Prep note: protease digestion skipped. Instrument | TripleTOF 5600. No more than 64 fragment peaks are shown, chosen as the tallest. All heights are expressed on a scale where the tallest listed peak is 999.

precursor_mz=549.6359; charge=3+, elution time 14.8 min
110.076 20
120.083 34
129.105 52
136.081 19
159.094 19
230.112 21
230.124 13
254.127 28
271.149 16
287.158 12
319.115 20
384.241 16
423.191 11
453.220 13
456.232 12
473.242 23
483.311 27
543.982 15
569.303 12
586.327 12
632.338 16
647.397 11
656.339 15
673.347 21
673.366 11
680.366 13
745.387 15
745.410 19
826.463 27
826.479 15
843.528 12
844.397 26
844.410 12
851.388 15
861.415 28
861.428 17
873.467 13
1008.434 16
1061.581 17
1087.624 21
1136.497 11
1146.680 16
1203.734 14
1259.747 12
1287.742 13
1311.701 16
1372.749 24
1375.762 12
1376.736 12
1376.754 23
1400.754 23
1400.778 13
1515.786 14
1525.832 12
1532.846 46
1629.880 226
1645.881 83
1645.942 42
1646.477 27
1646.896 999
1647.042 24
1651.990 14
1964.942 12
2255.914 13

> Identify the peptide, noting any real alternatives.
NRLVFRGMSISRPN - very strong

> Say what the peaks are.
120.083 [immonium F], 136.081 [b2 2+], 230.112 [y2], 254.127 [b2-NH3], 271.149 [b2], 384.241 [b3], 456.232 [y4-NH3], 473.242 [y4], 483.311 [b4], 569.303 [y5-NH3], 586.327 [y5], 632.338 [y11 2+], 656.339 [y6-NH3], 673.366 [y6], 680.366 [y12-NH3 2+], 826.463 [b7-NH3], 843.528 [b7], 844.397 [y8-NH3], 861.428 [y8], 1061.581 [b9], 1376.754 [y12], 1400.754 [b12-NH3], 1515.786 [y13-NH3], 1532.846 [y13], 1646.896 [precursor]

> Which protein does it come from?
Beta-1,4-galactosyltransferase 1 (B4GALT1, P15291), residues 319 to 332.

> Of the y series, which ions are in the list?
y2, y4, y5, y6, y8, y11, y12 and y13.

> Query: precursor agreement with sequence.
The theoretical value, m/z 549.6351, yields a relative error of +1.5 ppm.